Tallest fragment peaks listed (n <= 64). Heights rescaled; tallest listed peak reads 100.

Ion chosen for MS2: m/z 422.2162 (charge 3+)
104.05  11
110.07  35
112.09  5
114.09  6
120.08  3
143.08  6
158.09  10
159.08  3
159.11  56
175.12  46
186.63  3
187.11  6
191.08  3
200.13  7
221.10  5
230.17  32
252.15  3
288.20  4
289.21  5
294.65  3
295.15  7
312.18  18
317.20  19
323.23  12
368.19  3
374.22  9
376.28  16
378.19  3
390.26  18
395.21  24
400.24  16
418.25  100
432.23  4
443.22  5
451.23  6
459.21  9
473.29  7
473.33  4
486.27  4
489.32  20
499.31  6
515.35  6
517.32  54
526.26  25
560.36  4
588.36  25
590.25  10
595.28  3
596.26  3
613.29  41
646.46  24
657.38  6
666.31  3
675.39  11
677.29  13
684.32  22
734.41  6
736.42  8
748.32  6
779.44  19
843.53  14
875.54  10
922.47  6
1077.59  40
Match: (tmt)-STVASM(ox)MHR
Assignment confidence: 55%
Could also be: (tmt)-STVASMM(ox)HR - 40%
Localization is not certain.
Identified fragments, taking the likeliest candidate: 104.05 [imm. M]; 110.07 [imm. H]; 112.09 [imm. R-NH3]; 158.09 [y_1-NH3]; 159.08 [internal AS]; 175.12 [y_1]; 230.17 [intact tag]; 289.21 [a_1]; 295.15 [y_2-NH3]; 312.18 [y_2]; 317.20 [b_1]; 390.26 [a_2]; 400.24 [b_2-H2O]; 418.25 [b_2]; 443.22 [y_3]; 489.32 [a_3]; 499.31 [b_3-H2O]; 517.32 [b_3]; 526.26 [y_4-CH4SO]; 560.36 [a_4]; 588.36 [b_4]; 590.25 [y_4]; 613.29 [y_5-CH4SO]; 657.38 [b_5-H2O]; 675.39 [b_5]; 677.29 [y_5]; 684.32 [y_6-CH4SO]; 748.32 [y_6]

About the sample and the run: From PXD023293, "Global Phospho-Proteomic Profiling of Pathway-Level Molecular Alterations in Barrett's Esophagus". The sample was obtained from Homo sapiens. The sample: material: esophageal biopsy; multiplexed: Barrett's esophagus, paired adjacent normal and non-Barrett's control biopsies. The proteins underwent trypsin digestion. For these measurements the instrument was Q Exactive HF-X. These are deconvoluted peaks, so an ion of higher charge, the precursor included, can appear at its 1+ m/z.